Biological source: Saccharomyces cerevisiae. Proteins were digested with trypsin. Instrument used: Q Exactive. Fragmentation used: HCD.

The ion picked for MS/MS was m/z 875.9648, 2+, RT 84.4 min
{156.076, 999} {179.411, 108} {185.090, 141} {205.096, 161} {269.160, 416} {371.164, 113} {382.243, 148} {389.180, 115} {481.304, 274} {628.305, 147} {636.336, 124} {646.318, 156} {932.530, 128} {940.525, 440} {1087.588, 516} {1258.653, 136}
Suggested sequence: FGTTSGLFGSMAIVLLH (confidence 90%)
Elemental formula: C81H127N19O22S | Error: +1.5 ppm | Matched intensity: 72% | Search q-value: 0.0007 | Protein: N-terminal acetyltransferase A complex subunit NAT1 (NAT1, P12945) | Location: 741-757 | Protein's organism: Saccharomyces cerevisiae | Order not shown by the fragments: F1-G2, T3-L7, G9-V14
Peak assignments:
{156.076, 999}[y1] {179.411, 108}[unknown] {185.090, 141}[unknown] {205.096, 161}[b2] {269.160, 416}[y2] {371.164, 113}[unknown] {382.243, 148}[y3] {389.180, 115}[b4-H2O] {481.304, 274}[unknown] {628.305, 147}[unknown] {636.336, 124}[unknown] {646.318, 156}[b7-H2O] {932.530, 128}[unknown] {940.525, 440}[y9] {1087.588, 516}[y10] {1258.653, 136}[unknown]